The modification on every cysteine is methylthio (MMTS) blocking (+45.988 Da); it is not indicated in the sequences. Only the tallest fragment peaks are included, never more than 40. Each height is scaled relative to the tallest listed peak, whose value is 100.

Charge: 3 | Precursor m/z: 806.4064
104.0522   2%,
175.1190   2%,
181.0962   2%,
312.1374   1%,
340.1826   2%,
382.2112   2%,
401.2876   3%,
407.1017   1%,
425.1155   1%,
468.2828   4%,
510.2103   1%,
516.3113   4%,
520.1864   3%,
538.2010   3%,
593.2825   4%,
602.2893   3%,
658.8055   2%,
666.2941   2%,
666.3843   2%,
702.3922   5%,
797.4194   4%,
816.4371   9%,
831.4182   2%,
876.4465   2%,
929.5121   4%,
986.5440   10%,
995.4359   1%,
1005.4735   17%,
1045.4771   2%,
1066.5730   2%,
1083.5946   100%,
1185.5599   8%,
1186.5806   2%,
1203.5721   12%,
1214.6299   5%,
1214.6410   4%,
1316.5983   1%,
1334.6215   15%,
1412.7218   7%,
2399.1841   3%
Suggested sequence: SSCTLKPLEPTMPGLNWDLLR (almost certain)
Modified residues: only the fixed ones; Theoretical neutral mass: 2416.1953 Da; Matched intensity: 91%; From protein: GAF domain-containing protein (Tb05.30H13.220, Q57VD8); Position in protein: 424-444; Organism: Trypanosoma brucei
Peak labels: imm(M) 104.0522, y1 175.1190, internal PLE 340.1826, internal PGLN 382.2112, y3 401.2876, b4-18 407.1017, b4 425.1155, internal KPLE 468.2828, a5 510.2103, y4 516.3113, b5-18 520.1864, b5 538.2010, b11-18^2 593.2825, b11^2 602.2893, b12-18^2 658.8055, b6 666.2941, y5 702.3922, y6 816.4371, y7 929.5121, y8 986.5440, b9 1005.4735, y9-17 1066.5730, y9 1083.5946, b11-18 1185.5599, b11-18 iso1 1186.5806, b11 1203.5721, y10 1214.6299, b12-18 1316.5983, b12 1334.6215, y12 1412.7218

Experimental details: Sample: Trypanosoma brucei. The study examines how PIH proteins, acting as cytoplasmic assembly factors, contribute to outer dynein arm assembly in Trypanosoma brucei. Proximity labelling (BioID) of four PIH proteins was performed, and cytosolic outer dynein arm complexes were pulled down via YFP-tagged intermediate chain IC1 from wild-type and PIH1D1 RNAi-depleted cells (72 h induction) to identify interactors. Conditions of this sample: genotype: PIH1D1 RNAi knockdown. The proteins had been digested by trypsin. Acquired on TripleTOF 5600.